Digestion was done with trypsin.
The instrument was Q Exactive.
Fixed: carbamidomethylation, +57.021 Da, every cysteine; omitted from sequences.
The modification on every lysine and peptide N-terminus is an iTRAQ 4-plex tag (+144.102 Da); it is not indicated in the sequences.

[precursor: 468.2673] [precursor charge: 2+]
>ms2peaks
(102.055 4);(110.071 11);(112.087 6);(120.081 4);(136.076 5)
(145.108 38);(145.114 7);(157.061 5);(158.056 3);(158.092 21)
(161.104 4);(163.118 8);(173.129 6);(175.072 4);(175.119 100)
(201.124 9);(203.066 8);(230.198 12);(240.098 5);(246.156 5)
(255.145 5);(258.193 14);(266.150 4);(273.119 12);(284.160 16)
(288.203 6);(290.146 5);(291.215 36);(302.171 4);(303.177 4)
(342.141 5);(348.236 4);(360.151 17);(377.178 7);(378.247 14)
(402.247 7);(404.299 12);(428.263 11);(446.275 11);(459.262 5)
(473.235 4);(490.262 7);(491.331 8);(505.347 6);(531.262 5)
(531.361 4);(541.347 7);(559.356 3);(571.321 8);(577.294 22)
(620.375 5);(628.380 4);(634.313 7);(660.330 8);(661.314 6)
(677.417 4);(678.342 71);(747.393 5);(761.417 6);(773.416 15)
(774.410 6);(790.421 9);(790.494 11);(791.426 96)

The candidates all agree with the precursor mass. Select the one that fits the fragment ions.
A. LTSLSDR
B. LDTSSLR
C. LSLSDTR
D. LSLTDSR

A, namely LTSLSDR.

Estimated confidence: 0.99
Annotated peaks:
m/z 175.12: y(1)
m/z 678.34: y(6)
m/z 145.11: whole tag
m/z 577.29: y(5)
m/z 158.09: y(1)-NH3
m/z 360.15: y(3)-NH3
m/z 284.16: internal TSL-H2O
m/z 258.19: b(1)
m/z 230.20: a(1)
m/z 273.12: y(2)-NH3
m/z 446.28: b(3)
m/z 428.26: b(3)-H2O
m/z 201.12: internal SL
m/z 660.33: y(6)-H2O
m/z 203.07: internal SD
m/z 377.18: y(3)
m/z 490.26: y(4)
m/z 541.35: b(4)-H2O
m/z 112.09: imm(R-NH3)
m/z 173.13: internal SL-CO
m/z 761.42: b(6)
m/z 661.31: y(6)-NH3
m/z 459.26: parent-H2O²⁺
m/z 290.15: y(2)
m/z 473.24: y(4)-NH3
m/z 302.17: internal TSL
m/z 628.38: b(5)-H2O
m/z 175.07: internal SD-CO
m/z 531.36: a(4)
m/z 559.36: b(4)